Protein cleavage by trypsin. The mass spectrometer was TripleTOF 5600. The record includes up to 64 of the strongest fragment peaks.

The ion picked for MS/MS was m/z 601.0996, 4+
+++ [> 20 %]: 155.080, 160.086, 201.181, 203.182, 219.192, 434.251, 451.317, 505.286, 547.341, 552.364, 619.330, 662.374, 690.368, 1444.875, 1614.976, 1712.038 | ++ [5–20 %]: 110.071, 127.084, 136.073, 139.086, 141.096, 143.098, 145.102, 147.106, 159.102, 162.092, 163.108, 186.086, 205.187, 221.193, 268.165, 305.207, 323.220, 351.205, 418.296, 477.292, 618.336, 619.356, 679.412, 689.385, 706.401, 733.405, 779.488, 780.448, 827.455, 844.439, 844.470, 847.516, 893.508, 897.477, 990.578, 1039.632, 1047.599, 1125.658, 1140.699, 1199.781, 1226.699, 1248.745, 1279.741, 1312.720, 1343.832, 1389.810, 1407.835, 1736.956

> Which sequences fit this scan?
[+304.2054]-EANAPGLTSGPRPLALTK[+304.2054] (prob. 0.99)

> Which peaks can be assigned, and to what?
451.317 (y1), 552.364 (y2), 1199.781 (y8), 1343.832 (y10), 1444.875 (y11), 779.488 (y12++), 1614.976 (y13), 1712.038 (y14), 434.251 (b1), 505.286 (b2), 619.330 (b3), 690.368 (b4), 844.439 (b6), 1736.956 (b15), 847.516 (y14-H2O++), 477.292 (a2), 662.374 (a4), 155.080 (int. PG), 186.086 (int. AN), 268.165 (int. PGL)

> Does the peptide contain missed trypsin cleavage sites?
Missed sites: 0.

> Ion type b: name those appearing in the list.
b1, b2, b3, b4, b6 and b15.

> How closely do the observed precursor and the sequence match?
The m/z calculates to 601.1060, so the error is -10.7 ppm.

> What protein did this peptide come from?
Formylglycine-generating enzyme (Sumf1, Q8R0F3), residues 71 to 88.